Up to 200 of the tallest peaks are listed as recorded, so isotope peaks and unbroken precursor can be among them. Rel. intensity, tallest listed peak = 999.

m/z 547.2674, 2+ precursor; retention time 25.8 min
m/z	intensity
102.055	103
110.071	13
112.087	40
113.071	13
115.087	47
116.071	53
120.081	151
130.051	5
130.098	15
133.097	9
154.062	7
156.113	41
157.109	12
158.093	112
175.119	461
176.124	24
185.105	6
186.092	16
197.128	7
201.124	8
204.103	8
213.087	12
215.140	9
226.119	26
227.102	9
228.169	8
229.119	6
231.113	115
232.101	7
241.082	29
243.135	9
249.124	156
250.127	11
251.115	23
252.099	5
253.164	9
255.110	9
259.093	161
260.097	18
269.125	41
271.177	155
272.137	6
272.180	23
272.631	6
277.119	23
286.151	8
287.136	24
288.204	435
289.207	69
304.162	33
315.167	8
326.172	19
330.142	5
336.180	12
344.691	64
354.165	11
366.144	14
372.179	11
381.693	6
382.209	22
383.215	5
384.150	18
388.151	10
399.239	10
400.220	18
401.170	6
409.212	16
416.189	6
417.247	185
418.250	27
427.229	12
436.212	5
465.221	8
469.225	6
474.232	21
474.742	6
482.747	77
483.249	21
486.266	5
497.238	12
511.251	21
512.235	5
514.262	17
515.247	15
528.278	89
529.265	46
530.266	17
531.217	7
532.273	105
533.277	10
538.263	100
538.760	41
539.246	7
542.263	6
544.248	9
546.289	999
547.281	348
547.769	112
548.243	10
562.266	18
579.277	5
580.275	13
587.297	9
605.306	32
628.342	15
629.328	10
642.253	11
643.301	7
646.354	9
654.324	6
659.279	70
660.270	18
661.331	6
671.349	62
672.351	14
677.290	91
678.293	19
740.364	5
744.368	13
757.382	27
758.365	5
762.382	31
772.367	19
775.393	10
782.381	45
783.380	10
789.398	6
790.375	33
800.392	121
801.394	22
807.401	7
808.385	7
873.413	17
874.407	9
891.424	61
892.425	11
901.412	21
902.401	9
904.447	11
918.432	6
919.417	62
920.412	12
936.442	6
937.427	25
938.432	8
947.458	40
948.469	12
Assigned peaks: y1 +R at 175.119; y2 +E at 304.162; y3 +L at 417.247; y4 +D at 532.273; y5++ +R at 344.691; y6++ +E at 409.212; y7++ +F at 482.747; b2 +EF at 277.119; b4 +ER at 562.266; b5 +D at 677.290; b6 +L at 790.375; b7 +E at 919.417; y1-H2O at 157.109; y1-NH3 at 158.093; y2-H2O at 286.151; y2-NH3 at 287.136; y3-H2O at 399.239; y3-NH3 at 400.220; y4-H2O at 514.262; y4-NH3 at 515.247; y5-NH3 at 671.349; y5-NH3++ at 336.180; y6-NH3 at 800.392; y7-NH3 at 947.458; y7-NH3++ at 474.232; b3-H2O at 388.151; b4-H2O at 544.248; b4-H2O++ at 272.631; b5-H2O at 659.279; b5-H2O++ at 330.142; b6-H2O at 772.367; b7-H2O at 901.412; a1 at 102.055; a2 at 249.124; a6 at 762.382; a7 at 891.424; p-H2O++ at 538.263; internal DL-CO at 201.124; internal LE-CO at 215.140; internal DL at 229.119; internal LE at 243.135; internal RD at 272.137; internal FERD at 548.243; imm R-NH3 at 112.087; imm F at 120.081; y1 isotope at 176.124; a2 isotope at 250.127; y3 isotope at 418.250; y7++ isotope at 483.249; y4 isotope at 533.277; p-H2O++ isotope at 538.760; y5-NH3 isotope at 672.351; b5 isotope at 678.293; y6-NH3 isotope at 801.394; a7 isotope at 892.425; y7-NH3 isotope at 948.469
Candidate: EFERDLER
Match confidence: secure
PTMs: none | Share of listed intensity explained: 43% | Bond coverage: 7 of 7 | Neutral mass: 1092.520 Da | Order not fixed by the main ion series: none

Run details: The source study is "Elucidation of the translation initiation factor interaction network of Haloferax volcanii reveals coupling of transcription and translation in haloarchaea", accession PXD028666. The sample was taken from Haloferax volcanii. The sample: material: cytoplasmic extract, nickel affinity eluate; extract: His6-tag co-affinity isolation, tryptic digest. Peptides were produced with trypsin as the protease. Mass spectrometer: LTQ Orbitrap Velos. Fragmentation method: HCD.